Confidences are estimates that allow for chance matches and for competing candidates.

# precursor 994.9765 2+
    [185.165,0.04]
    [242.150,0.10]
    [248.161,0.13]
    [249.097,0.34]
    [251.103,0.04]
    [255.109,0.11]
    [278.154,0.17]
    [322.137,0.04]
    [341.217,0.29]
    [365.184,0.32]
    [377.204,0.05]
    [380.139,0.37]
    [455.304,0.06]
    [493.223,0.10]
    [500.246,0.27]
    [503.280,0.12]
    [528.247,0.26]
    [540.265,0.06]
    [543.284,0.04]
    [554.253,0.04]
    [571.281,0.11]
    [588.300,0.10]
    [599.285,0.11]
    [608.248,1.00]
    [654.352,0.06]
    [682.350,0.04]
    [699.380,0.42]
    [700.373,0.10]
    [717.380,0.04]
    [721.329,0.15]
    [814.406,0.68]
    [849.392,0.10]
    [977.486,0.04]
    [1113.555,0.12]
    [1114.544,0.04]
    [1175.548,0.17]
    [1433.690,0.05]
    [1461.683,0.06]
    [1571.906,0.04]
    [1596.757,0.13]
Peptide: DRVEAKN[Deamidated]GLENYAYSMK - fairly confident
PTMs: deamidation on N7
Precursor mass error: +3.8 ppm
Measured neutral mass: 1987.938 Da
Stretches of unproven order: D1-E4, G8-E10, N11-Y12, M16-K17
Ions assigned:
    [185.165,0.04] ?
    [242.150,0.10] ?
    [248.161,0.13] ?
    [249.097,0.34] ?
    [251.103,0.04] YS internal
    [255.109,0.11] b2-NH3
    [278.154,0.17] y2
    [322.137,0.04] AYS internal
    [341.217,0.29] ?
    [365.184,0.32] y3
    [377.204,0.05] ?
    [380.139,0.37] ?
    [455.304,0.06] ?
    [493.223,0.10] ?
    [500.246,0.27] b4
    [503.280,0.12] ?
    [528.247,0.26] y4
    [540.265,0.06] ?
    [543.284,0.04] a5
    [554.253,0.04] b5-NH3
    [571.281,0.11] b5
    [588.300,0.10] ?
    [599.285,0.11] y5
    [608.248,1.00] ?
    [654.352,0.06] ?
    [682.350,0.04] b6-NH3
    [699.380,0.42] b6
    [700.373,0.10] ?
    [717.380,0.04] ?
    [721.329,0.15] ?
    [814.406,0.68] b7
    [849.392,0.10] ?
    [977.486,0.04] ?
    [1113.555,0.12] b10
    [1114.544,0.04] ?
    [1175.548,0.17] y10
    [1433.690,0.05] ?
    [1461.683,0.06] b13
    [1571.906,0.04] ?
    [1596.757,0.13] ?

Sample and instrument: The sample analysed here came from Leishmania mexicana MHOM/GT/2001/U1103. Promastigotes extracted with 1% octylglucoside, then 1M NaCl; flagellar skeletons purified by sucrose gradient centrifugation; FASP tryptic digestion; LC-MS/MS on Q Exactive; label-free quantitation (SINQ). The peptides come from proteins digested with trypsin. Precursors were fragmented using HCD; instrument: Q Exactive.